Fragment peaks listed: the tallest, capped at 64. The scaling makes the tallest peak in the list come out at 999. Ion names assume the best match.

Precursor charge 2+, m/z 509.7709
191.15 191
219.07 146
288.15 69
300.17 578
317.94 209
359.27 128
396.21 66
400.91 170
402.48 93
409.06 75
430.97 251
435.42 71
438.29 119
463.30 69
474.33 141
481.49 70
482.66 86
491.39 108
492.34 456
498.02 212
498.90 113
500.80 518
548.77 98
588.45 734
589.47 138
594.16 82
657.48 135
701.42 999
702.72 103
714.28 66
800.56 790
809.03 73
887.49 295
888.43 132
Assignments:
m/z 288.15: y2
m/z 359.27: y3
m/z 474.33: y4
m/z 588.45: y5
m/z 701.42: y6
m/z 800.56: y7
m/z 400.91: y7(2+)
m/z 887.49: y8
m/z 219.07: b2
m/z 435.42: y8-H2O(2+)
m/z 300.17: b3-H2O
m/z 714.28: b7-NH3
m/z 191.15: a2
m/z 500.80: precursor-H2O(2+)
m/z 589.47: y5 M+1
m/z 888.43: y8 M+1
Putative peptide: MSVLNDALR - confident, 99%
Modifications: none
Chemical formula: C42H75N13O14S
Theoretical neutral mass: 1017.5277 Da
Error: -0.5 ppm
Intensity explained: 68%
Backbone bonds with an ion: 7 of 8
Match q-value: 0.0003
Stretches of unproven order: L8-R9

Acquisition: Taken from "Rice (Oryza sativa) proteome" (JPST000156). Taxon: Oryza sativa. Sample conditions: material: undifferentiated cultured cells; extract: tryptic digest. Proteins were subjected to digestion with trypsin. Instrument of acquisition: LTQ Orbitrap. Fragment tolerance: 0.5 m/z.